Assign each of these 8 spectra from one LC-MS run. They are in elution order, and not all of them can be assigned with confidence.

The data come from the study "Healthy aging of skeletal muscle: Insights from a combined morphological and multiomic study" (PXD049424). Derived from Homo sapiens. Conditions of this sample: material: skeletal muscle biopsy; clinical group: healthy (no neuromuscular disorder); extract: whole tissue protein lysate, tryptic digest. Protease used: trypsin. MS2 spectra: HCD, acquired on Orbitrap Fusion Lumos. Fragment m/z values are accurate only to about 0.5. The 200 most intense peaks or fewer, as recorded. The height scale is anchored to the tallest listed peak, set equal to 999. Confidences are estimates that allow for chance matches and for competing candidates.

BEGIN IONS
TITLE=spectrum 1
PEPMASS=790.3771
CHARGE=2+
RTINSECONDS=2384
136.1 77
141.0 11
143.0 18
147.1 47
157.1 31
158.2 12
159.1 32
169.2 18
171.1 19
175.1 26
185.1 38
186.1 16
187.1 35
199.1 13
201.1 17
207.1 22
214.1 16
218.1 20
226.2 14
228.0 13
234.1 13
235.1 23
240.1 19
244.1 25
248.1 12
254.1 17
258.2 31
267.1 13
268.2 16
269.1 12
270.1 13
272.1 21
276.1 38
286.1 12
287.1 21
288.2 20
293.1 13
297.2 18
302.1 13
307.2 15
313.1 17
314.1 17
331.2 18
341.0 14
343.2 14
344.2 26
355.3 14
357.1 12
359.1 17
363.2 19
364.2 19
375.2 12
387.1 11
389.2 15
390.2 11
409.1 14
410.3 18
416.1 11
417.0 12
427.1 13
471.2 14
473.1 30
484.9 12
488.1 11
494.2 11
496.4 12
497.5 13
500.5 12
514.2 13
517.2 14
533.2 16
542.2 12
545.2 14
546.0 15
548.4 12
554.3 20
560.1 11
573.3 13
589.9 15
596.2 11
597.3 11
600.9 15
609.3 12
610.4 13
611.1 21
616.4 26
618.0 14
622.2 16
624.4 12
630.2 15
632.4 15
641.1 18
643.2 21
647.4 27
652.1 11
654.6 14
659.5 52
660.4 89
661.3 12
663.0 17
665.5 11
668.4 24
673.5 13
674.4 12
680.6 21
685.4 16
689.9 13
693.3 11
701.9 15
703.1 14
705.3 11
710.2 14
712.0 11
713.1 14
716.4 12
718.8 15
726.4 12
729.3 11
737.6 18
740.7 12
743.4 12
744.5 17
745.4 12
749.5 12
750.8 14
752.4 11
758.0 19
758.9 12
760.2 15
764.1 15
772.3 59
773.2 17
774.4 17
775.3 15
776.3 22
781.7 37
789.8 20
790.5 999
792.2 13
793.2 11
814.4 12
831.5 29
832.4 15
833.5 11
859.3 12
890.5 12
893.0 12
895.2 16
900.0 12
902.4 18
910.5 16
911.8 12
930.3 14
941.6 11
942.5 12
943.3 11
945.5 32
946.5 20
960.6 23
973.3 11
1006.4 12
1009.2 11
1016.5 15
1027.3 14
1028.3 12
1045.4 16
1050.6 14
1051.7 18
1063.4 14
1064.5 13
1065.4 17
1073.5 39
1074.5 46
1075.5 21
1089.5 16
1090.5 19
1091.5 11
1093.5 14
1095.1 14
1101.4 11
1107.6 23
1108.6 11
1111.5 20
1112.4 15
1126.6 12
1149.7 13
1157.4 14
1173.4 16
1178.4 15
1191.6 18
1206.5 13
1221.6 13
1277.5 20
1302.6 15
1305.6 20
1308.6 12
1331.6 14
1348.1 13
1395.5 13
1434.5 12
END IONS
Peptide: [+27.9949]-EEGEFTDKVQIEK, 90%
Peak identities:
147.1  y1
258.2  y2-H2O
276.1  y2
287.1  b2
344.2  b3
389.2  y3
473.1  b4
517.2  y4
616.4  y5
647.4  y11++
744.5  y6
781.7  p-H2O++
960.6  y8
1045.4  b9-H2O
1063.4  b9
1107.6  y9
1108.6  y9 M+1
1191.6  b10

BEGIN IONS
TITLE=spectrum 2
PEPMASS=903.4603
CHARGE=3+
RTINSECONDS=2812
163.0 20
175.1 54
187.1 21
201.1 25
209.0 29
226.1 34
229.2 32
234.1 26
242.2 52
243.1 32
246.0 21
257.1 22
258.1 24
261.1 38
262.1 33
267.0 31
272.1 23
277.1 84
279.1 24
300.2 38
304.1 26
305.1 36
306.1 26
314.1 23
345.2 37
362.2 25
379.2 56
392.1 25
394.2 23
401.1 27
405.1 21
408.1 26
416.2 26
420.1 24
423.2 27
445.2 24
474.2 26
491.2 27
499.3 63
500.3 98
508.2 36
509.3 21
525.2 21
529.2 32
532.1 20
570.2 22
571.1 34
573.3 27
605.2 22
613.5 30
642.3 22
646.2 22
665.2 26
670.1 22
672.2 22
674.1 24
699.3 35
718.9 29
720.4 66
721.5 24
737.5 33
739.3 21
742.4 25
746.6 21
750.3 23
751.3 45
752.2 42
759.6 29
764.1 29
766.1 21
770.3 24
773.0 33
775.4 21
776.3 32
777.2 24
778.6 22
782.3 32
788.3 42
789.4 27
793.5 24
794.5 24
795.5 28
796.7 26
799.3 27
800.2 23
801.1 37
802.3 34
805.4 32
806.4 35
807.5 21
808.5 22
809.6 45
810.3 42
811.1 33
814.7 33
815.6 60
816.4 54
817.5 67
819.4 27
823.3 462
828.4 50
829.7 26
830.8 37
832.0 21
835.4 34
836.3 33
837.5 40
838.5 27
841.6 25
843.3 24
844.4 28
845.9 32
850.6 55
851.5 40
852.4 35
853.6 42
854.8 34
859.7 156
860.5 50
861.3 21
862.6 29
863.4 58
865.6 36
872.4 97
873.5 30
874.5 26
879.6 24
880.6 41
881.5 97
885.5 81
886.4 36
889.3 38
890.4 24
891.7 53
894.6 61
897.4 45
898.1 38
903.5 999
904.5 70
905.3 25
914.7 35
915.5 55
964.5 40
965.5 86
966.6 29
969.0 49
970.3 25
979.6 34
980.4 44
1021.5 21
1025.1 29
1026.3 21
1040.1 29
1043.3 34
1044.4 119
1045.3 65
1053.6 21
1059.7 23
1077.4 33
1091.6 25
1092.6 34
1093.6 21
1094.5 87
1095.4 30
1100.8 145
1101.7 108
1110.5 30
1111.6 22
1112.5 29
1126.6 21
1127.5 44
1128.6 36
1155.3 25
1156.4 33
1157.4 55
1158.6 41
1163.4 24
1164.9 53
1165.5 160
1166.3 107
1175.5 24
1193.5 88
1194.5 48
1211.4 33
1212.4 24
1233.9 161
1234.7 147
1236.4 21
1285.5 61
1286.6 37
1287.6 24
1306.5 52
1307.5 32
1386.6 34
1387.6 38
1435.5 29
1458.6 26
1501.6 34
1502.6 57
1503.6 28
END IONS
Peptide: LQHELEEAEERADIAESQVN[+0.9840]KLR, 40%; LQHELEEAEERADIAESQ[+0.9840]VNKLR, 40%; LQHELEEAEERADIAESQVNKLR at M+1, 5%
Peak identities, assuming the first:
175.1  y1
242.2  b2
379.2  b3
416.2  y3
508.2  b4
750.3  b6
751.3  y13++
815.6  y14++
823.3  y21+++
828.4  y7-NH3
915.5  y16++
980.4  y17++
1044.4  y18++
1100.8  y19++
1165.5  y20++
1233.9  y21++

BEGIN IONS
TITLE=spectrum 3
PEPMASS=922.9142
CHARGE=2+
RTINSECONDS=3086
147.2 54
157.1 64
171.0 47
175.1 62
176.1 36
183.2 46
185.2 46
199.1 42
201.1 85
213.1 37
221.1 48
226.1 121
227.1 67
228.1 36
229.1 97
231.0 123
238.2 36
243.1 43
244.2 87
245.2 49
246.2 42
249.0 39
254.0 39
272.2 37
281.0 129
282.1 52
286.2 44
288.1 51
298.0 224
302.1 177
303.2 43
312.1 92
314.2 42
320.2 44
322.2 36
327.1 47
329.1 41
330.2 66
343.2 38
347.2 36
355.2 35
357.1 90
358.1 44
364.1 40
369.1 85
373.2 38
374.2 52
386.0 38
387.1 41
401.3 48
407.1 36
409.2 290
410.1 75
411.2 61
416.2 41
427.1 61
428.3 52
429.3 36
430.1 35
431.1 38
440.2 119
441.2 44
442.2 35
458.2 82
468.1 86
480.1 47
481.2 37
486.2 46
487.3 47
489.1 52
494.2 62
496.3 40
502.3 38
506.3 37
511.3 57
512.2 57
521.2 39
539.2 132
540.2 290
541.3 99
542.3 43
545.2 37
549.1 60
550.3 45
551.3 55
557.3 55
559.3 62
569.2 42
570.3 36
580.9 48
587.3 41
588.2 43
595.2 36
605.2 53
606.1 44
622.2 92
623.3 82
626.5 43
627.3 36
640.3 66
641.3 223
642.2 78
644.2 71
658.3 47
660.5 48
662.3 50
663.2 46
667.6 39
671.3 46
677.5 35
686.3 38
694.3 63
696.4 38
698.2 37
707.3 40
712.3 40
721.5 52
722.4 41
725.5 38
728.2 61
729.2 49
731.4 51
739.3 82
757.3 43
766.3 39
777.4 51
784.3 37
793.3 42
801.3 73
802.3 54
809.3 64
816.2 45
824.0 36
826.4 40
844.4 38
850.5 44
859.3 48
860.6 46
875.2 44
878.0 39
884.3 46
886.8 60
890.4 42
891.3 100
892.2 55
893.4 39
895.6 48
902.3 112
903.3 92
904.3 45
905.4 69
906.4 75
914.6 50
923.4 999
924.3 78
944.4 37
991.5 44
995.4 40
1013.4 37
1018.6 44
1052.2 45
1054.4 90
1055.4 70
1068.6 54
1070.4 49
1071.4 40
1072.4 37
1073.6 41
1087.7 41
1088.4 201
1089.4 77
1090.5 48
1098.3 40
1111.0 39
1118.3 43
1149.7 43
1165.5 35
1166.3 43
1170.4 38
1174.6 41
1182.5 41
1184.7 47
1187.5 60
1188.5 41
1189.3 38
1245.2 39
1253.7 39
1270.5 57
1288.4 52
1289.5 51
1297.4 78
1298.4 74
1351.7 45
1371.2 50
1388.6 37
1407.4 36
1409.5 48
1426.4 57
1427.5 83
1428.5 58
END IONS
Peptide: AGPMTVTVGETC[+57.0215]TLEC[+47.9847]K, 90%
Peak identities:
226.1  b3
281.0  y2-NH3
298.0  y2
329.1  a4
357.1  b4
427.1  y3
440.2  b5-H2O
441.2  b5-H2O M+1
458.2  b5
539.2  b6-H2O
540.2  y4
541.3  y4 M+1
557.3  b6
641.3  y5
642.2  y5 M+1
658.3  b7
739.3  b8-H2O
757.3  b8
784.3  y6-NH3
801.3  y6
902.3  y7
1088.4  y9
1089.4  y9 M+1
1187.5  y10
1188.5  y10 M+1

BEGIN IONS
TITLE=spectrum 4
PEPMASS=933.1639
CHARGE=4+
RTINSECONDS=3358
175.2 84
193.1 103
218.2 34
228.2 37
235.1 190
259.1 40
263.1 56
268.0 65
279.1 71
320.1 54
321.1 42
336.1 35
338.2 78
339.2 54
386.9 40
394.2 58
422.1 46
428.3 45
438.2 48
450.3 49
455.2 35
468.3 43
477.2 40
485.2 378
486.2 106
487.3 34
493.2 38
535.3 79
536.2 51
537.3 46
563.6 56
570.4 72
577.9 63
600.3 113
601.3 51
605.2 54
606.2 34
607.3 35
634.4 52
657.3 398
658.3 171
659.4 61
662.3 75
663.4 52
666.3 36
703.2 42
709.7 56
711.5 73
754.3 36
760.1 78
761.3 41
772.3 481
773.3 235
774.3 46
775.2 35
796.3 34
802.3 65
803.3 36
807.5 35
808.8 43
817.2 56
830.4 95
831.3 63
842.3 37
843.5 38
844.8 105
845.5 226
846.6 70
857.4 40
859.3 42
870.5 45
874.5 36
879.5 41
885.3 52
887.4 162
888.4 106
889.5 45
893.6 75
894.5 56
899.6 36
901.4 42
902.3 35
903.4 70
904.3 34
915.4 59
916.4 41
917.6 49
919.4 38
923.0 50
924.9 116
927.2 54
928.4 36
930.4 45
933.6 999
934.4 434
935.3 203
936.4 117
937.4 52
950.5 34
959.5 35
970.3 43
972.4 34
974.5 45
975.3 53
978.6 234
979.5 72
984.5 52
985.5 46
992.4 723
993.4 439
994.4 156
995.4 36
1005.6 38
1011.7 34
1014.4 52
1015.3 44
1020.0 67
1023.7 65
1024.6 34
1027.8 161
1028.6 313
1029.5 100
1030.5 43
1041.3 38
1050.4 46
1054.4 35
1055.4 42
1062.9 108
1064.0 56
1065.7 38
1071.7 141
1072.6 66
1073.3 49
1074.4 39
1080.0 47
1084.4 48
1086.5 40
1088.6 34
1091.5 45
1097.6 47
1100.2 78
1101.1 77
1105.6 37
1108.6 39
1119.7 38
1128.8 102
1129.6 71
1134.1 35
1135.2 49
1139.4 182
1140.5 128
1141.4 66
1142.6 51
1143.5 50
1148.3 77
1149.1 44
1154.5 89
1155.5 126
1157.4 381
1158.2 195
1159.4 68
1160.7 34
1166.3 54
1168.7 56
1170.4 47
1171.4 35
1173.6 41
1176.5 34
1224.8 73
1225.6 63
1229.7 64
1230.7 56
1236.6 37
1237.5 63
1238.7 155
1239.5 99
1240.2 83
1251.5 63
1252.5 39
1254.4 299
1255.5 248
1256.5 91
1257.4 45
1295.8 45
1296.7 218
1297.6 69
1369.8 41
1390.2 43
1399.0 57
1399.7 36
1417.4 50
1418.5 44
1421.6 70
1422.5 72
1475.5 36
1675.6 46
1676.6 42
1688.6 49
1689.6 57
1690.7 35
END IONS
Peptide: GPQGHQGPAGPP[+15.9949]GPP[+15.9949]GPP[+15.9949]GPP[+15.9949]GVSGGGYDFGYDGDFYR, 65%
Peak identities:
175.2  y1
338.2  y2
477.2  b5
485.2  y3
486.2  y3 M+1
570.4  y9++
577.9  b13++
600.3  y4
601.3  y4 M+1
605.2  b6
657.3  y5
658.3  y5 M+1
662.3  b7
711.5  b16++
754.3  y6-H2O
772.3  y6
773.3  y6 M+1
802.3  a9
830.4  b9
831.3  b9 M+1
844.8  b19++
887.4  b10
888.4  b10 M+1
893.6  b20++
935.3  y7
936.4  y7 M+1
978.6  b22++
984.5  b11
992.4  y8
993.4  y8 M+1
1027.8  b23++
1062.9  b24-NH3++ or b24-H2O++
1071.7  b24++
1100.2  b25++
1128.8  b26++
1139.4  y9
1140.5  y9 M+1
1154.5  b13
1155.5  y22++
1157.4  b27++
1229.7  b28-H2O++
1237.5  y10-NH3
1238.7  b28++
1240.2  y24++
1251.5  b14
1252.5  b14 M+1
1254.4  y10
1255.5  y10 M+1
1421.6  b16
1422.5  y28++
1675.6  y15
1676.6  y15 M+1
1688.6  b19
1689.6  b19 M+1

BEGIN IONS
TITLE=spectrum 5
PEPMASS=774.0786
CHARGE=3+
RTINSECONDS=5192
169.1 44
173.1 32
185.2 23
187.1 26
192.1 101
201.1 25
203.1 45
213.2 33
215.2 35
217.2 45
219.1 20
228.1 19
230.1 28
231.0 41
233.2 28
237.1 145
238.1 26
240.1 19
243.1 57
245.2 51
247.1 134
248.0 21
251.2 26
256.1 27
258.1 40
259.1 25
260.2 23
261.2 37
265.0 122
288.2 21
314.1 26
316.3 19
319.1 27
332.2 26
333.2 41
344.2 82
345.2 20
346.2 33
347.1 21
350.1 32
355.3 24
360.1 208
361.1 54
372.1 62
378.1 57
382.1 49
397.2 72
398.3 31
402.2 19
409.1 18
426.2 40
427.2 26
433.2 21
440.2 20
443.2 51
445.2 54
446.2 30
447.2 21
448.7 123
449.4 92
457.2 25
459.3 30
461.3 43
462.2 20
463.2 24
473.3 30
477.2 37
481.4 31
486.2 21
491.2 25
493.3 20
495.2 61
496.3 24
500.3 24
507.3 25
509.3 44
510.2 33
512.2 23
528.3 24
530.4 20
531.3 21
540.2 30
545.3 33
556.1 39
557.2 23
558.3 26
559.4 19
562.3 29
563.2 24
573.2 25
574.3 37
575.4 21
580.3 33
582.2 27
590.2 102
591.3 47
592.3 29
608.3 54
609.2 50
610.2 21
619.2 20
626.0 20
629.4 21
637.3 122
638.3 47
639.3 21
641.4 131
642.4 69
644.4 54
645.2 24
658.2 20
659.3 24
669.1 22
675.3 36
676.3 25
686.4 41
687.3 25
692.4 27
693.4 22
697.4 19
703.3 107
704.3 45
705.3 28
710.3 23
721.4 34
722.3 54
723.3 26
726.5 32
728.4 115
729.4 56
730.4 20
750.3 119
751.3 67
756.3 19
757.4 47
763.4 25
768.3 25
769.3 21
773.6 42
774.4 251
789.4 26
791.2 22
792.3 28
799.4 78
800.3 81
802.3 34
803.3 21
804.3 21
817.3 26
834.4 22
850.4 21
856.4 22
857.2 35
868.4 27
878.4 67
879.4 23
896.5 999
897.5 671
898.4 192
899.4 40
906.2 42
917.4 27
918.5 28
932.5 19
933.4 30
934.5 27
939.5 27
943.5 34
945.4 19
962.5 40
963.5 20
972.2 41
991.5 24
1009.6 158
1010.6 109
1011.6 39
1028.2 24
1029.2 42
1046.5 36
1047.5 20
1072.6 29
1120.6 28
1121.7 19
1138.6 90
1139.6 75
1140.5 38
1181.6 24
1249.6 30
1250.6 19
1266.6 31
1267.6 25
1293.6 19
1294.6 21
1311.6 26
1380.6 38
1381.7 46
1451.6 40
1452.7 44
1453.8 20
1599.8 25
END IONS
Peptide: YTIMVLFANQEIPASPFHIK at M+1, 70%; YTIMVLFAN[+0.9840]QEIPASPFHIK, 15%
The extra dalton could be deamidation or an isotope peak.
Peak identities, assuming the first:
237.1  a2
247.1  b2-H2O
265.0  b2
360.1  b3-H2O
361.1  b3-H2O M+1
378.1  b3
397.2  y3
448.7  y8++
590.2  b5-H2O
608.3  b5
641.4  y5
642.4  y5 M+1
703.3  b6-H2O or b12-H2O++
721.4  b6
728.4  y6
729.4  y6 M+1
799.4  y7
800.3  y14++
868.4  b7
896.5  y8
897.5  y8 M+1
939.5  b8
1009.6  y9
1010.6  y9 M+1
1138.6  y10
1139.6  y10 M+1
1181.6  b10
1266.6  y11
1267.6  y11 M+1
1380.6  y12

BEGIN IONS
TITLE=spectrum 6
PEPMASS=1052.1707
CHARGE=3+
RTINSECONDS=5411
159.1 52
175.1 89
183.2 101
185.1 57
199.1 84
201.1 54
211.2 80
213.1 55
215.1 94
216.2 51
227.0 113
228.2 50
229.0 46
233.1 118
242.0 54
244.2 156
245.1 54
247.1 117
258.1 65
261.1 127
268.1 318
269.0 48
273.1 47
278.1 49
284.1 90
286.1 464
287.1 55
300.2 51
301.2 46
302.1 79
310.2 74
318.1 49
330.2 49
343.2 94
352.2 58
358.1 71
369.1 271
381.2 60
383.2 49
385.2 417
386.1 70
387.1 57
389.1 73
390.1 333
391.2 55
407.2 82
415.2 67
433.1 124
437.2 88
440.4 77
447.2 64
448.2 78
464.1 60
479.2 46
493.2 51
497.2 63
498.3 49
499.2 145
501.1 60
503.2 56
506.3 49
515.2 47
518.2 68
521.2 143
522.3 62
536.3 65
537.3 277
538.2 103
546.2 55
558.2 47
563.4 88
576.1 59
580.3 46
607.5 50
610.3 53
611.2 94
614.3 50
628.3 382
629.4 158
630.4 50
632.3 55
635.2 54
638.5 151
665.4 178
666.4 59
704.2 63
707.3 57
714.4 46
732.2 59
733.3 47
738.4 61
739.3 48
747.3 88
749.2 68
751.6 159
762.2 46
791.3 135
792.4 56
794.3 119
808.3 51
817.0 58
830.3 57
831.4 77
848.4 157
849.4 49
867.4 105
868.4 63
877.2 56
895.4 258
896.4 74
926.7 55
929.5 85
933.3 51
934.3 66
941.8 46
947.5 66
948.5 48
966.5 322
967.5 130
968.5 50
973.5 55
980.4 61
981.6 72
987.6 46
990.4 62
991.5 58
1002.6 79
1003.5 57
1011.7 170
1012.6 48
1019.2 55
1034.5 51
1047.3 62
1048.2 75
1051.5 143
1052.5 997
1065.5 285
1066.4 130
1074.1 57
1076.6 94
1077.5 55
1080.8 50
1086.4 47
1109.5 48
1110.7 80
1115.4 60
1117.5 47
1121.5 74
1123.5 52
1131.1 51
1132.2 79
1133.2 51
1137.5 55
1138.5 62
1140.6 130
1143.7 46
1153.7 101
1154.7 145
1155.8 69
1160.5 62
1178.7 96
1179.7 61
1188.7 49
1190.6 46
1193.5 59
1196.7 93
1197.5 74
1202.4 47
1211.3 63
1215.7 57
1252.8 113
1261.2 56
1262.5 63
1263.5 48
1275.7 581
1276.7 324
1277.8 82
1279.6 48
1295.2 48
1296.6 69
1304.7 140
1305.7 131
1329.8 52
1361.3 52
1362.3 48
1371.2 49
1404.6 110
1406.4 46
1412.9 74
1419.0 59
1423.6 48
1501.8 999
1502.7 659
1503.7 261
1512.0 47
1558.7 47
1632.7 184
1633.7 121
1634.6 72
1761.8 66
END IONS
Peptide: [+27.9949]-VSAVNEYGVGEPYEMPEPIVATEQPAPPR, 90%
Peak identities:
175.1  y1
215.1  b2
258.1  a3
268.1  b3-H2O
286.1  b3
352.2  y3-NH3
369.1  y3
385.2  b4
386.1  b4 M+1
499.2  b5
537.3  y5
538.2  y5 M+1
610.3  b6-H2O
611.2  b6-NH3
628.3  b6
629.4  b6 M+1
638.5  y12++
665.4  y6
666.4  y6 M+1
751.6  y14++
791.3  b7
792.4  b7 M+1
794.3  y7
830.3  b8-H2O
848.4  b8
849.4  b8 M+1
895.4  y8
896.4  y8 M+1
929.5  b9-H2O
947.5  b9
966.5  y9
967.5  y9 M+1
1011.7  y18++
1065.5  y10
1066.4  y10 M+1
1115.4  b11-H2O
1178.7  y11
1179.7  y11 M+1
1275.7  y12
1276.7  y12 M+1
1404.6  y13
1501.8  y14
1502.7  y14 M+1
1632.7  y15
1633.7  y15 M+1
1761.8  y16

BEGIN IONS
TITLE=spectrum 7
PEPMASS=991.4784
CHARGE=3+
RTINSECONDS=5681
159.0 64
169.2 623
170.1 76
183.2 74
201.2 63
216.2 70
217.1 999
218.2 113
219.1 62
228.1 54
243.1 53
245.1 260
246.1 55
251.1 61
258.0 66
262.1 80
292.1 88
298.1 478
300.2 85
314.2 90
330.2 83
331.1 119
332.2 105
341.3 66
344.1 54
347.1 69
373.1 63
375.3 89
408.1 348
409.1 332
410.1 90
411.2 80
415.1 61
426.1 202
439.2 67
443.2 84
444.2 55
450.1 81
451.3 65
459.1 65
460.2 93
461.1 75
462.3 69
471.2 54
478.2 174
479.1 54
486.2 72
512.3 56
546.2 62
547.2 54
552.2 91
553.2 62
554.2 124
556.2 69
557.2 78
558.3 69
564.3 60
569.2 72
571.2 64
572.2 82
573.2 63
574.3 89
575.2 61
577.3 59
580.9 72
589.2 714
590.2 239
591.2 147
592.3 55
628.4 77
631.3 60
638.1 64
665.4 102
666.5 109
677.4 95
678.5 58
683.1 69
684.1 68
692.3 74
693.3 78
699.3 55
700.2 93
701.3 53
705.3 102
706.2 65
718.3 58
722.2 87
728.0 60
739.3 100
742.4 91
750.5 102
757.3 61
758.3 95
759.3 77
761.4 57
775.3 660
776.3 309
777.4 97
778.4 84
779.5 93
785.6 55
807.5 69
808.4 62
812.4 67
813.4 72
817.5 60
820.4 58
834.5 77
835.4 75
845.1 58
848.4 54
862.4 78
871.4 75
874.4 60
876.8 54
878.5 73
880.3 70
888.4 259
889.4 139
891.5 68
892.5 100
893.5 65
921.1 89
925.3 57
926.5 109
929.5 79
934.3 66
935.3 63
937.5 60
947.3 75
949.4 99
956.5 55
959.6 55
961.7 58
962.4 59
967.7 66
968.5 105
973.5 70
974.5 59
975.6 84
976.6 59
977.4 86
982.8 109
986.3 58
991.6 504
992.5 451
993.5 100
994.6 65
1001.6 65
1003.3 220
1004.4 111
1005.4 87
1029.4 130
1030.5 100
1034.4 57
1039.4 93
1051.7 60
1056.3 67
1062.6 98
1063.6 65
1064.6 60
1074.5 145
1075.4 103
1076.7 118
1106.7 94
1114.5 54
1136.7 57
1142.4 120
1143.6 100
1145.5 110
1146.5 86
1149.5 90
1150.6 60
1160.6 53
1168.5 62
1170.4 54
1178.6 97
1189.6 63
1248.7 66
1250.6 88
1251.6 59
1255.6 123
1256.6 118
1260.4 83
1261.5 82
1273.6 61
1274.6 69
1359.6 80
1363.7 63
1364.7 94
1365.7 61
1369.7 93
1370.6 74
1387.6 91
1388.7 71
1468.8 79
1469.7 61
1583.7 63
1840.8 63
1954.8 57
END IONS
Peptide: IMSENFLTSIHILNVDAADIGEYQC[+47.9847]K, 90%
Peak identities:
217.1  a2
245.1  b2
298.1  y2
314.2  b3-H2O
408.1  y3-H2O
426.1  y3
443.2  b4-H2O
571.2  y4-H2O
572.2  y4-NH3
589.2  y4
590.2  y4 M+1
700.2  y5-H2O
705.3  b6-NH3
718.3  y5
722.2  b6
750.5  b13++
758.3  y6-NH3
775.3  y6
776.3  y6 M+1
871.4  y7-NH3
888.4  y7
889.4  y7 M+1
975.6  y17++
1003.3  y8
1004.4  y8 M+1
1074.5  y9
1075.4  y9 M+1
1136.7  b10
1145.5  y10
1146.5  y10 M+1
1255.6  b11-H2O
1260.4  y11
1261.5  y11 M+1
1273.6  b11
1359.6  y12
1364.7  y24++
1369.7  b12-NH3
1370.6  b12-NH3 M+1

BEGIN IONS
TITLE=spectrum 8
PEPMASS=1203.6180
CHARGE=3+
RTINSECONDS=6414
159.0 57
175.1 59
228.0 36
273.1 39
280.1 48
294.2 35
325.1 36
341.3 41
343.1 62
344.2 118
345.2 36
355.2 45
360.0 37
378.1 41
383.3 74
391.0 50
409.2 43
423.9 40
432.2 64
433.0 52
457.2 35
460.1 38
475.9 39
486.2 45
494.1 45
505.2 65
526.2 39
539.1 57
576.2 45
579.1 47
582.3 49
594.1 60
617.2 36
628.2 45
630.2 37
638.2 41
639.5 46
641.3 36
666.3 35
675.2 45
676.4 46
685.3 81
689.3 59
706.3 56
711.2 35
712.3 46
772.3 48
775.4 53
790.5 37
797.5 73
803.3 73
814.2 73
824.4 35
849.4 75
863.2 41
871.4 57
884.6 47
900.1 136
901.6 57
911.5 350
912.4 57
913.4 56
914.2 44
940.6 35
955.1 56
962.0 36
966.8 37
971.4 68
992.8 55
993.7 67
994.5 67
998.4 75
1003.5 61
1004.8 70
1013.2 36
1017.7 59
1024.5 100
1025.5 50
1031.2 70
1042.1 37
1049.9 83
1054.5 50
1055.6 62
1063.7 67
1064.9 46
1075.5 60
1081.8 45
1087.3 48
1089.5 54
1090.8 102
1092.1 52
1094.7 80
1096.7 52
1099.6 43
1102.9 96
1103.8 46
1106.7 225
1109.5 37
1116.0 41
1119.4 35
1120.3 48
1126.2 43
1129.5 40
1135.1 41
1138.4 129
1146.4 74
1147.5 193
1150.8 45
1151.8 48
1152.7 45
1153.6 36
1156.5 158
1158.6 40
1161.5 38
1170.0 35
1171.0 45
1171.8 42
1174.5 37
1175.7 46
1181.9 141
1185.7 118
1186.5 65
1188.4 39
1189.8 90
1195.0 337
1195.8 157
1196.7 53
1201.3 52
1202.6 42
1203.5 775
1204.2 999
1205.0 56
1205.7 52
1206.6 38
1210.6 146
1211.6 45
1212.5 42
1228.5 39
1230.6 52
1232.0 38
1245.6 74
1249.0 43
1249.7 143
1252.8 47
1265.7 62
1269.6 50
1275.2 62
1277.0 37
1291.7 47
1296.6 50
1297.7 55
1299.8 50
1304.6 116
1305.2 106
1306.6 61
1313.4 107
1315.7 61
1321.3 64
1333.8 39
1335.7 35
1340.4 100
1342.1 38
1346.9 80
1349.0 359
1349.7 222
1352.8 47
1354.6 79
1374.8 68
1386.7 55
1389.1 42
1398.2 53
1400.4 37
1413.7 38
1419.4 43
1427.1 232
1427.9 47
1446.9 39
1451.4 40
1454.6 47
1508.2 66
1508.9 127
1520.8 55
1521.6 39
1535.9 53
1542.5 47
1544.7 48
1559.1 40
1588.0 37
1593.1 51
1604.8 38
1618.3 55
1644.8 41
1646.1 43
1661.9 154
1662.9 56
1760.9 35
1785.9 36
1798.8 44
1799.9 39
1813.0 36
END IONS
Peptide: C[+47.9847]VASNAYGVAQSVVNLSVHGPPTVSVLPEGPVWVK, 80%
Peak identities:
159.0  imm W
409.2  b4
432.2  y3
576.2  b6-H2O
594.1  b6
685.3  y6
814.2  b8
900.1  y17++
911.5  y8
912.4  y8 M+1
1024.5  y9
1025.5  y9 M+1
1090.8  y32-H2O+++ or b22-H2O++
1106.7  y21++
1156.5  y22++
1210.6  y11
1211.6  y11 M+1
1249.7  y24++
1304.6  y25-H2O++ or y25-NH3++
1313.4  y25++
1349.0  y26++
1349.7  b27++
1427.1  y28++
1604.8  y15
1661.9  y16
1662.9  y16 M+1
1798.8  y17
1799.9  y17 M+1